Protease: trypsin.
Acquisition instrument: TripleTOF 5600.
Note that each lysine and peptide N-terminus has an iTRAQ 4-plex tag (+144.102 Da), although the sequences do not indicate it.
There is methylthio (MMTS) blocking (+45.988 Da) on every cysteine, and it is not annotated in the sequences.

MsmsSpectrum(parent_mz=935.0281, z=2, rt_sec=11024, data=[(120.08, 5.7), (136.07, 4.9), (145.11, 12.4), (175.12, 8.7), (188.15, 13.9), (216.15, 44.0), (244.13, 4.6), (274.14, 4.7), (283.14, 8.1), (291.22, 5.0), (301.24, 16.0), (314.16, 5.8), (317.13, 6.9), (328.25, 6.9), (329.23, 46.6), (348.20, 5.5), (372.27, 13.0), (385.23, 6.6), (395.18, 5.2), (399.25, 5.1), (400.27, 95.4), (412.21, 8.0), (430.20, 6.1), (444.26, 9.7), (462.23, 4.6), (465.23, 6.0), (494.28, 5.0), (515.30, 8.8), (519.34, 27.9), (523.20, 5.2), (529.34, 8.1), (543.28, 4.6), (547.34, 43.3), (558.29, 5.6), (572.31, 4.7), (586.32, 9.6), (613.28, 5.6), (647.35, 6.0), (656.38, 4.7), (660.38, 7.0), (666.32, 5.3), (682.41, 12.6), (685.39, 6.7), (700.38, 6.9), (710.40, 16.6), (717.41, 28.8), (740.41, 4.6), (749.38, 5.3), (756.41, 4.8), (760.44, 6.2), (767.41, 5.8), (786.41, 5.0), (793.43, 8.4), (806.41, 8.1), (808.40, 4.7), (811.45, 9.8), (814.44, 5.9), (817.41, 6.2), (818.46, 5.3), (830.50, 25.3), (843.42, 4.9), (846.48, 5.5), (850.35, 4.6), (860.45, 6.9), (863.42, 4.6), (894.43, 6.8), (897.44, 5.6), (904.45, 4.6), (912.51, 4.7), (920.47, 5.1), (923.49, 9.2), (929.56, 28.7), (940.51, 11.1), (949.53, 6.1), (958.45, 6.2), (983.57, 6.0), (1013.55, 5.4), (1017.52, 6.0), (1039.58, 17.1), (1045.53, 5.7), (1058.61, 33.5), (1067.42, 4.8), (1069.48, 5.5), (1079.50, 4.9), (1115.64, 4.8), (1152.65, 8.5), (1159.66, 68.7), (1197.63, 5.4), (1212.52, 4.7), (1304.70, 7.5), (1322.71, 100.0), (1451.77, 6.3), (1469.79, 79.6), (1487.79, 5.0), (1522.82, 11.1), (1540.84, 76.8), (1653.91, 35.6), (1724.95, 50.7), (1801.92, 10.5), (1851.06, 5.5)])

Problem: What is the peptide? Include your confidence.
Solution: AIAFYTEVLGMQLLR - 0.99

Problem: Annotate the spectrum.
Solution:
120.08,immonium F
175.12,y(1)
188.15,a(1)
216.15,b(1)
301.24,a(2)
329.23,b(2)
400.27,b(3)
519.34,a(4)
529.34,y(4)
547.34,b(4)
660.38,y(5)
700.38,y(6)-NH3
710.40,b(5)
717.41,y(6)
793.43,b(6)-H2O
811.45,b(6)
818.46,y(14)-H2O++
830.50,y(7)
929.56,y(8)
1039.58,b(8)
1058.61,y(9)
1152.65,b(9)
1159.66,y(10)
1304.70,y(11)-H2O
1322.71,y(11)
1451.77,y(12)-H2O
1469.79,y(12)
1522.82,y(13)-H2O
1540.84,y(13)
1653.91,y(14)